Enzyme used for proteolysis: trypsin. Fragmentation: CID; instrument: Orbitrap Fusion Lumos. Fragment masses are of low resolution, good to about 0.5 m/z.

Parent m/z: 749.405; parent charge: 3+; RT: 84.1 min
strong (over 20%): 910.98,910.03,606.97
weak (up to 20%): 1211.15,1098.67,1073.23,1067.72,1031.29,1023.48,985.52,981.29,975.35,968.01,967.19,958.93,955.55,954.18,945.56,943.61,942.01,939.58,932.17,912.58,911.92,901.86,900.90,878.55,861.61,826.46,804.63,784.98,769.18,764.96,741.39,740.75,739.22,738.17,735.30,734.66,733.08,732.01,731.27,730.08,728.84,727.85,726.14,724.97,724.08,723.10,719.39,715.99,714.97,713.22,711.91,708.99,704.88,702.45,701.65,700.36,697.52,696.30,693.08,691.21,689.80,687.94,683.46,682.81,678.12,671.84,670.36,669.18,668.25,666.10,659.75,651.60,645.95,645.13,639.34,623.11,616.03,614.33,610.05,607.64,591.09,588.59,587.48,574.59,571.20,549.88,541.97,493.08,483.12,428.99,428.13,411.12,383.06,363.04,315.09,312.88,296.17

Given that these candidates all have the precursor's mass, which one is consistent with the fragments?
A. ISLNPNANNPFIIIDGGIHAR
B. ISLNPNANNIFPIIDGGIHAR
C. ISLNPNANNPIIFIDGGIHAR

C, i.e. ISLNPNANNPIIFIDGGIHAR. In terms of matched b and y ions, the counts are 13 for A, 13 for B and 17 for C.

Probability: 99%
Peak labels:
- 383.06: y3
- 428.13: b4
- 428.99: b4+i
- 549.88: y10(2+)
- 645.13: y18(3+)
- 769.18: y14(2+)
- 910.03: y17(2+)
- 967.19: y18(2+)
- 985.52: y9
- 1023.48: y19(2+)